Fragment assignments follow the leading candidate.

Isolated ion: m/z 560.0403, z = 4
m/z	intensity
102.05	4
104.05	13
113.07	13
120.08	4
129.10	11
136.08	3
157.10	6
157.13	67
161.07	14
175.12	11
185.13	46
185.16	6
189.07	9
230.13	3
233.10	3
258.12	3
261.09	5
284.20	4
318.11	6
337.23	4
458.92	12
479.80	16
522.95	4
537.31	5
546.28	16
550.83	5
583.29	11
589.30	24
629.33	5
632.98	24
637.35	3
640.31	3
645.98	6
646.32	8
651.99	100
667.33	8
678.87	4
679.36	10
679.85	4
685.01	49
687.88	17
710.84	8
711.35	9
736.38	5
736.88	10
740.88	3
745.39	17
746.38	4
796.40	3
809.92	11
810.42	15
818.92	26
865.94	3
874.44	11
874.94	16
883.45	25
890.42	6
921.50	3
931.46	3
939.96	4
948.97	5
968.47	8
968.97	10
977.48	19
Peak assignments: y1 = 175.12; y5²⁺ = 337.23; y7²⁺ = 479.80; y8²⁺ = 537.31; y10²⁺ = 637.35; y11²⁺ = 687.88; y11³⁺ = 458.92; y12²⁺ = 745.39; y13²⁺ = 818.92; y13³⁺ = 546.28; y14²⁺ = 883.45; y14³⁺ = 589.30; y15²⁺ = 948.97; y15³⁺ = 632.98; y16²⁺ = 977.48; y16³⁺ = 651.99; y17³⁺ = 685.01; b2 = 185.13; b3 = 284.20; y11-H2O²⁺ = 678.87; y11-NH3²⁺ = 679.36; y12-H2O²⁺ = 736.38; y12-NH3²⁺ = 736.88; y13-H2O²⁺ = 809.92; y13-NH3²⁺ = 810.42; y14-H2O²⁺ = 874.44; y14-NH3²⁺ = 874.94; y15-H2O²⁺ = 939.96; y16-H2O²⁺ = 968.47; y16-NH3²⁺ = 968.97; b6-H2O = 583.29; a2 = 157.13; p³⁺ = 746.38; internal VG-CO = 129.10; internal VG = 157.10; internal GM-CO = 161.07; internal GM = 189.07; internal ME-CO = 233.10; internal ME = 261.09; internal GME = 318.11; imm. E = 102.05; imm. M = 104.05; imm. F = 120.08
Proposed sequence: ALVGMEFDTAEDRETIRKR, probability 99%
Chemical formula: C94H157N29O32S
Monoisotopic mass: 2236.1270 Da
Share of listed intensity explained: 86%
Bonds covered: 12 of 18
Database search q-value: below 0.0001
Organism: Akkermansia muciniphila
Order not shown by the fragments: A1-L2, A10-E11, R13-E14, T15-K18

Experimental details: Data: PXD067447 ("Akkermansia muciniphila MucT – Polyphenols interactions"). Sample species: Akkermansia muciniphila ATCC BAA-835. The sample: strain: MucT (ATCC BAA-835); material: cells; medium: basal medium; treatment: vehicle control; time: 21 h. The protein sample was treated with trypsin for digestion. Recorded with HCD fragmentation (instrument: Orbitrap Exploris 480).